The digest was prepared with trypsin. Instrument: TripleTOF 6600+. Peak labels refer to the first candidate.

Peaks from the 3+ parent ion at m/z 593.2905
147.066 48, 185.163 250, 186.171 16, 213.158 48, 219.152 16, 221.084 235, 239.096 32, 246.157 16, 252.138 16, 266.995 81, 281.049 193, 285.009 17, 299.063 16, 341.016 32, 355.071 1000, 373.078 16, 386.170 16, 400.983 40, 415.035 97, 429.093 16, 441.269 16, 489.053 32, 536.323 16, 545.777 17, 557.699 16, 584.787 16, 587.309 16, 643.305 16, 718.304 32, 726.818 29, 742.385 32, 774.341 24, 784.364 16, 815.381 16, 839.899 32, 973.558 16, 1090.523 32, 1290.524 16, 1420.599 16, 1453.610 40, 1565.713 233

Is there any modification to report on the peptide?
Yes, the peptide carries carbamidomethylation on C5.

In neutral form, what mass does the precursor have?
The value is 1776.850 Da, the product of (m/z − 1.00728) and 3.

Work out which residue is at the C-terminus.
The residue is lysine (K).

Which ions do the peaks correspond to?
{"y5": 643.305, "y6": 742.385, "y9": 1090.523, "y9++": 545.777, "y12++": 726.818, "y13": 1565.713, "y14++": 839.899, "b2": 213.158, "b4": 441.269, "y12-NH3++": 718.304, "y13-H2O++": 774.341, "a2": 185.163}

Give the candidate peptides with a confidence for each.
1. VILDC[+57.0215]SPHNVGFYEK (0.99)

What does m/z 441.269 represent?
It is b4 at m/z 441.269: the first 4 residues (VILD), charge 1+.